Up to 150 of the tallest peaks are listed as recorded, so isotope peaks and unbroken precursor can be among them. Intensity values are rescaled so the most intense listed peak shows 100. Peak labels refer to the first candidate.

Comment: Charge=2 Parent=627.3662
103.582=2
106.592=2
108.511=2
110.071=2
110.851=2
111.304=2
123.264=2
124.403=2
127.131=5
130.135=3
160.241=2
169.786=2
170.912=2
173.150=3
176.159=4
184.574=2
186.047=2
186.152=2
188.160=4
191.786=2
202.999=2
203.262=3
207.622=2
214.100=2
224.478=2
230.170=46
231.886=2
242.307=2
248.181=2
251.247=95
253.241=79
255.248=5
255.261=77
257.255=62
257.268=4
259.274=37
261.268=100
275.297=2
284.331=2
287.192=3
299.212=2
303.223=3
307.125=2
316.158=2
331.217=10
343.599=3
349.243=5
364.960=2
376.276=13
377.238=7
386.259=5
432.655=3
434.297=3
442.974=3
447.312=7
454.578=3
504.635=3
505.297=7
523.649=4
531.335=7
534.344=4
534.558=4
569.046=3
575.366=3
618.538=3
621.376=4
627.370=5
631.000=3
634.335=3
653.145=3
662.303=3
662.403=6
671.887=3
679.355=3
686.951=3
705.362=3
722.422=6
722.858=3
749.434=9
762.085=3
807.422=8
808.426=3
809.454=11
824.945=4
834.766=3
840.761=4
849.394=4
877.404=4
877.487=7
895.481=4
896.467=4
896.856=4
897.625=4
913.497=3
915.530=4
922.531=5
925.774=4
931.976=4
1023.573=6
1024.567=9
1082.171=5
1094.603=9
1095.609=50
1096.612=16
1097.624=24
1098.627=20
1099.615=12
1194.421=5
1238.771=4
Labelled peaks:
m/z 376.28: y1 +K[TMT6plex]
m/z 447.31: y2 +A
m/z 575.37: y3 +Q
m/z 662.40: y4 +S
m/z 749.43: y5 +S
m/z 877.49: y6 +Q
m/z 377.24: b1 +[TMT6plex]-F
m/z 505.30: b2 +Q
m/z 679.36: b4 +SS
m/z 807.42: b5 +Q
m/z 349.24: a1
m/z 627.37: p^2+
m/z 230.17: whole tag
m/z 127.13: reporter ion
m/z 130.14: reporter ion
m/z 808.43: b5 M+1
Matches:
1. [TMT6plex]-FQSSQAK[TMT6plex] (confidence 90%)
Modified residues: a TMT 6/10/11-plex tag on the N-terminus and a TMT 6/10/11-plex tag on K7
Residues the ladder does not order: none

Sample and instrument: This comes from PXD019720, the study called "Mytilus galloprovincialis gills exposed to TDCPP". The biological material was derived from Mytilus galloprovincialis. Sample conditions: run type: fraction series; material: gills; mixed conditions: control, solvent control (acetone) and TDCPP 10 µg/L at 7 and 28 days; extract: high pH reversed-phase peptide fraction; fraction: fraction 6. The proteins underwent trypsin digestion. Tandem mass spectra were obtained on LTQ Orbitrap Elite.